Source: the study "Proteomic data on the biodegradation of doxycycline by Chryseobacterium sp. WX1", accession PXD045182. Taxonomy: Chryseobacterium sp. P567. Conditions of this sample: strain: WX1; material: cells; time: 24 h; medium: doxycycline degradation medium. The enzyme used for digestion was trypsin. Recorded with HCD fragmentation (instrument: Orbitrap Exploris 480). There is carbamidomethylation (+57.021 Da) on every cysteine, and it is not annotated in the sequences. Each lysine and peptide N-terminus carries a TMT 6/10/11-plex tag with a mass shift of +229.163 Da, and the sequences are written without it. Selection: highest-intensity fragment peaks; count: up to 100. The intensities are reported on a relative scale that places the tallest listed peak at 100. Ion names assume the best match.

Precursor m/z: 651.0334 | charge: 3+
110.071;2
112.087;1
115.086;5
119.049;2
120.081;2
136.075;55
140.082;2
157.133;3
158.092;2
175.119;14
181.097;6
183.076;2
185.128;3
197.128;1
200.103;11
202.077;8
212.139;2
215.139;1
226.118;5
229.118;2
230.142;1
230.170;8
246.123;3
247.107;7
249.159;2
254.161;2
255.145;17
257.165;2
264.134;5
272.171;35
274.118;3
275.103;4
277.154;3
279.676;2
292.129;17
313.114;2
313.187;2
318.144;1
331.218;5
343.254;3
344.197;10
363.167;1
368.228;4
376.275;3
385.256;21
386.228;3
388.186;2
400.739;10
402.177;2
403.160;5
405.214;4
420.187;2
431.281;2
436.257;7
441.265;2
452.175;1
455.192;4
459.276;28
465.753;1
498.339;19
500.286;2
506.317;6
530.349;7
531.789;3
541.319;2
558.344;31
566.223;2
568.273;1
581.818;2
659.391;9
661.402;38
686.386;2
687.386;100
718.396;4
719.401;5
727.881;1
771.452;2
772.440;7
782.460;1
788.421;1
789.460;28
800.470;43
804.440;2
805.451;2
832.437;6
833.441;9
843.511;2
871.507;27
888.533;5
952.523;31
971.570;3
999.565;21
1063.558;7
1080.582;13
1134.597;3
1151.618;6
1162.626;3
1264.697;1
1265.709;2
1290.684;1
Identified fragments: 112.087 -> Imm-R-NH3, 136.075 -> Imm-Y, 157.133 -> internal LA-CO, 158.092 -> y1-NH3, 175.119 -> y1, 185.128 -> internal LA, 200.103 -> internal AQ, 229.118 -> internal VE, 230.170 -> tag ion, 249.159 -> internal YL-CO, 254.161 -> y2-H2O, 255.145 -> y2-NH3, 264.134 -> internal QY-CO, 272.171 -> y2, 277.154 -> internal YL, 292.129 -> internal QY, 313.187 -> internal LAQ, 331.218 -> b1, 363.167 -> internal AQY, 368.228 -> y3-NH3, 385.256 -> y3, 405.214 -> internal QYL, 420.187 -> internal QYQ, 431.281 -> a2, 441.265 -> b2-H2O, 455.192 -> internal YQY, 459.276 -> b2, 498.339 -> y4, 530.349 -> a3, 541.319 -> b3-NH3, 558.344 -> b3, 568.273 -> internal YQYL, 659.391 -> a4, 661.402 -> y5, 687.386 -> b4, 772.440 -> y6-NH3, 782.460 -> b5-H2O, 789.460 -> y6, 800.470 -> b5, 843.511 -> a6, 871.507 -> b6, 952.523 -> y7, 971.570 -> a7, 999.565 -> b7, 1063.558 -> y8-NH3, 1080.582 -> y8, 1134.597 -> y9-NH3, 1151.618 -> y9, 1162.626 -> b8, 1264.697 -> y10, 1265.709 -> y10 M+1, 1290.684 -> b9
Sequences that fit: {"TQVELAQYQYLLPR": 0.99}
Molecular formula: C87[13C]4H144N21[15N]O25
Calculated mass: 1950.0778 Da
Share of listed intensity explained: 80%
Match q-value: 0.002